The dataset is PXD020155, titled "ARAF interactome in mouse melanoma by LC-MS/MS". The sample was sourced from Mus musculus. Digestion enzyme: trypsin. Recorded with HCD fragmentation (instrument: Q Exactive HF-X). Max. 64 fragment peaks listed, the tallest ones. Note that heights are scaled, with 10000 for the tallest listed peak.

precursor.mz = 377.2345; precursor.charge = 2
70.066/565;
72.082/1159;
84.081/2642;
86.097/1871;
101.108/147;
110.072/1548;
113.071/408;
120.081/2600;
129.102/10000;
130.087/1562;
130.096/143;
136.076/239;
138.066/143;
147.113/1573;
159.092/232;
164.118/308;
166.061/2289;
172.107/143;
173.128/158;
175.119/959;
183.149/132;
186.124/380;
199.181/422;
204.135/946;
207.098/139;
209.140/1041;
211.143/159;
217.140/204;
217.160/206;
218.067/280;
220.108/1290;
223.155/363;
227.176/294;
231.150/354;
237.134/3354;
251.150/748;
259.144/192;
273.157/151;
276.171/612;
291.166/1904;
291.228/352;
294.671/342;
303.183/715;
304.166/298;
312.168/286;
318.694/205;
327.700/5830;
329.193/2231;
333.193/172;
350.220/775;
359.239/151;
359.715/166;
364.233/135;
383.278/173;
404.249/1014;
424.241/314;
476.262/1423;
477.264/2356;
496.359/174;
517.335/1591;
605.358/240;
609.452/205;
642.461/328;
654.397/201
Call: VHLLSGK, probability 0.99
Modified residues: none
Formula: C34H60N10O9
Calculated mass: 752.4545 Da
Intensity explained: 65%
Backbone bonds with an ion: 6 of 6
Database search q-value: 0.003
Source protein: Treacle protein (Tcof1, O08784)
Position in protein: 147-153
Precursor neutral mass: 752.454 Da
Specificity: one end was not made by the enzyme
Residues whose order the peaks leave open: none
Fragment matches:
ion	m/z
y1	147.113
y2	204.135
y3	291.166
y4	404.249
y5	517.335
y6	654.397
y6^2+	327.700
b2	237.134
b3	350.220
y1-18	129.102
y1-17	130.087
y2-18	186.124
y3-18	273.157
y6-18^2+	318.694
a2	209.140
internal-LL-28	199.181
internal-HL-28	223.155
internal-LL	227.176
internal-HL	251.150
internal-HLL	364.233
imm(V)	72.082
imm(K-17)	84.081
imm(L/I)	86.097
imm(K)	101.108
imm(H)	110.072